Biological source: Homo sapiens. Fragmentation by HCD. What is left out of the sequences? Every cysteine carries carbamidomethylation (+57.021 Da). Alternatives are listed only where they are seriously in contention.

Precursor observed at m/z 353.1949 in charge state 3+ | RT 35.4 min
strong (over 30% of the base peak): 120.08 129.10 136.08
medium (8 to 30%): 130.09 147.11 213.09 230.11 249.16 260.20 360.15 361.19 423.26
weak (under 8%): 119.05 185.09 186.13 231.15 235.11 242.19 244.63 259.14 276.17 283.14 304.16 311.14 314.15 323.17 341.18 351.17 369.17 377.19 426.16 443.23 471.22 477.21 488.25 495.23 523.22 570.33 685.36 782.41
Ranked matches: {"FKPDFYLK": "almost certain"}
Formula: C54H76N10O12
Calculated monoisotopic mass: 1056.5644 Da
Mass error: -1.5 ppm
From protein: Cytokine-like nuclear factor N-PAC (GLYR1, Q49A26)
Residues: 494-501
Species: Homo sapiens
Residues whose order the peaks leave open: F1-K2
Fragment ions:
m/z 147.11: y(1)
m/z 260.20: y(2)
m/z 423.26: y(3)
m/z 570.33: y(4)
m/z 685.36: y(5)
m/z 782.41: y(6)
m/z 276.17: b(2)
m/z 488.25: b(4)
m/z 244.63: b(4)^2
m/z 129.10: y(1)-H2O
m/z 130.09: y(1)-NH3
m/z 242.19: y(2)-H2O
m/z 259.14: b(2)-NH3
m/z 471.22: b(4)-NH3
m/z 185.09: int(PD-CO)
m/z 213.09: int(PD)
m/z 283.14: int(FY-CO)
m/z 311.14: int(FY)
m/z 341.18: int(KPD)
m/z 360.15: int(PDF)
m/z 426.16: int(DFY)
m/z 523.22: int(PDFY)
m/z 120.08: imm. F
m/z 136.08: imm. Y